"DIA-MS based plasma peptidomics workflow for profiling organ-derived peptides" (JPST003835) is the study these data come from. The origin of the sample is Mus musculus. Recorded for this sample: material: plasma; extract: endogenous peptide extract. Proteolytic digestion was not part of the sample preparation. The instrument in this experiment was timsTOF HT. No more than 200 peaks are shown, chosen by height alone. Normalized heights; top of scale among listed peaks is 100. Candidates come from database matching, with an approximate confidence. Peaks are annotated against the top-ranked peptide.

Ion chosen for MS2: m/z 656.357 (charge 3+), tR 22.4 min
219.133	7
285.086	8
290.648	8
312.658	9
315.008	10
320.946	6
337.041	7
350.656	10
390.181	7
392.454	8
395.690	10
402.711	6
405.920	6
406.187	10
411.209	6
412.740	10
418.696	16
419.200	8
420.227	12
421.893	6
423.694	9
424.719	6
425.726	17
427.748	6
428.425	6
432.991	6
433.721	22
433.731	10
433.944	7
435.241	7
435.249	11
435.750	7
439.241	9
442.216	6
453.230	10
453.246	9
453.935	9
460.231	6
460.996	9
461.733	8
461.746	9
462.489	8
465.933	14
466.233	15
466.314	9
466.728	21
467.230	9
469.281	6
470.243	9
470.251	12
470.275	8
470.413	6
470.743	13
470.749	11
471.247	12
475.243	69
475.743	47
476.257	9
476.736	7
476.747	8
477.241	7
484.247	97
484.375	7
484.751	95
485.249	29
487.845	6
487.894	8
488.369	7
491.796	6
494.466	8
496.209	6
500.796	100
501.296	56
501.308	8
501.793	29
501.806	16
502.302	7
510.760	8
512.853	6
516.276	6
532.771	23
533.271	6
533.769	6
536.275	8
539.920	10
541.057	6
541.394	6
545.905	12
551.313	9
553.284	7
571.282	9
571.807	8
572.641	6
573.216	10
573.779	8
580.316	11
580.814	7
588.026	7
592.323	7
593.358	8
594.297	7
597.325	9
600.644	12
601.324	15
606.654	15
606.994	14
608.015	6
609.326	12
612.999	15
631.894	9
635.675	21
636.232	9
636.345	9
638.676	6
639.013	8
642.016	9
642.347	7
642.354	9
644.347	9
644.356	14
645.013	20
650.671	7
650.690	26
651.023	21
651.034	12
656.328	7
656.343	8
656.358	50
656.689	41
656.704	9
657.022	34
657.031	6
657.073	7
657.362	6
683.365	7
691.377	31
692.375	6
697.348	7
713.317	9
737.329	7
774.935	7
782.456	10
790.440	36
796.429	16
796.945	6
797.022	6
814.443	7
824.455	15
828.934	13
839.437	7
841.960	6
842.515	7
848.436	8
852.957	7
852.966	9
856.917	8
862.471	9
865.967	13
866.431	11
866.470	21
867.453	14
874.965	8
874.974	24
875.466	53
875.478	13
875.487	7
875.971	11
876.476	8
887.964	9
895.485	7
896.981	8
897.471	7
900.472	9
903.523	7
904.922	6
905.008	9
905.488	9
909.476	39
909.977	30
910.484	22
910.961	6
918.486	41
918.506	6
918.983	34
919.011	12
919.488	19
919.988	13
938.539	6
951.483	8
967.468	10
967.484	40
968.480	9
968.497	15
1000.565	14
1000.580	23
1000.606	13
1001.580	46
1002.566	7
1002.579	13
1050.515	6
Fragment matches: y2 at 219.13 | y7 at 691.38 | y8 at 790.44 | y9 at 903.52 | y10 at 1000.58 | y10++ at 500.80 | y11++ at 551.31 | b7 at 866.43 | b7++ at 433.72 | b8 at 967.48 | b8++ at 484.25 | b9++ at 532.77 | b15++ at 824.46 | b16++ at 874.97 | b17++ at 918.49 | y10-H2O++ at 491.80 | y15-NH3++ at 796.43 | b7-H2O at 848.44 | b7-H2O++ at 424.72 | b8-H2O++ at 475.24 | b10-H2O++ at 580.32 | b16-H2O++ at 865.97 | b16-NH3++ at 866.47 | b17-H2O++ at 909.48 | parent-NH3+++ at 650.69 | parent+++ at 656.36 | int(PLVR) at 466.31 | b8-H2O++ iso1 at 475.74 | b8++ iso1 at 484.75 | b8++ iso2 at 485.25 | y10++ iso1 at 501.30 | y10++ iso2 at 501.79 | b9++ iso1 at 533.27 | b9++ iso2 at 533.77 | b10-H2O++ iso1 at 580.81 | parent-NH3+++ iso1 at 651.02 | parent+++ iso1 at 656.69 | parent+++ iso2 at 657.02 | parent+++ iso3 at 657.36 | y7 iso1 at 692.38 | b17-H2O++ iso1 at 909.98 | b17-H2O++ iso2 at 910.48 | b17++ iso1 at 918.98 | b17++ iso2 at 919.49 | b17++ iso3 at 919.99 | b8 iso1 at 968.48
Match: EKTHEQLTPLVRSAGTSL 90%
PTMs: none
Molecular formula: C84H143N25O29
Calculated mass: 1966.0484 Da
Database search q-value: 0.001
Protein: Apolipoprotein A-II (Apoa2, P09813)
Location: 66-83
Observed mass: 1966.049 Da